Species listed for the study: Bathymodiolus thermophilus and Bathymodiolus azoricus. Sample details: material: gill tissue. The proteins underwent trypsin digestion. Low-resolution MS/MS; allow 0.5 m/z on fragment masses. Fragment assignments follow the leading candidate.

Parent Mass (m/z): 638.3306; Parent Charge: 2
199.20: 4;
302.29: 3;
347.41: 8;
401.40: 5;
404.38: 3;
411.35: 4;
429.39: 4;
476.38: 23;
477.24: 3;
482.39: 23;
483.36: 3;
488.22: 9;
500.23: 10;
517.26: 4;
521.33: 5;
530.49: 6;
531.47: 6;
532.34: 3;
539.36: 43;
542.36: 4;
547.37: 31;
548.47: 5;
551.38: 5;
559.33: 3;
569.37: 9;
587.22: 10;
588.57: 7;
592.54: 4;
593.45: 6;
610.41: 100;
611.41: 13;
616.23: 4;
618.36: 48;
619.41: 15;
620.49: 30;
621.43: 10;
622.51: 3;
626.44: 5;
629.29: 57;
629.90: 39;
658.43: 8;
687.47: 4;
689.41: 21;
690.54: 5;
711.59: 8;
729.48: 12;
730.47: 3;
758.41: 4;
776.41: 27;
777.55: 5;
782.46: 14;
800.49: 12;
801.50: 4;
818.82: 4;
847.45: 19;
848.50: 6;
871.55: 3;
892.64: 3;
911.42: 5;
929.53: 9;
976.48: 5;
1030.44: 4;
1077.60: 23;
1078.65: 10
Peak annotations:
ion	m/z
b2	199.20
y3	347.41
b4-H2O	411.35
b4	429.39
y4	476.38
y4 iso1	477.24
b5-H2O	482.39
b5-H2O iso1	483.36
b5	500.23
y11(2+)	539.36
y5	547.37
y5 iso1	548.47
a6	559.33
b6-H2O	569.37
b6	587.22
y6	618.36
y6 iso1	619.41
parent-H2O(2+)	629.29
b7	658.43
y7	689.41
y7 iso1	690.54
b8	729.48
b8 iso1	730.47
y8-H2O	758.41
y8	776.41
y8 iso1	777.55
b9-H2O	782.46
b9	800.49
b9 iso1	801.50
y9	847.45
y9 iso1	848.50
b10-H2O	911.42
b10	929.53
y10	976.48
b11	1030.44
y11	1077.60
y11 iso1	1078.65
Plausible peptides: {"VVTEASAAAETAR": "very strong, 99%"}
Modified residues: none
Formula: C52H90N16O21
Precursor mass error: +0.0 ppm
Backbone bonds with an ion: 10 of 12
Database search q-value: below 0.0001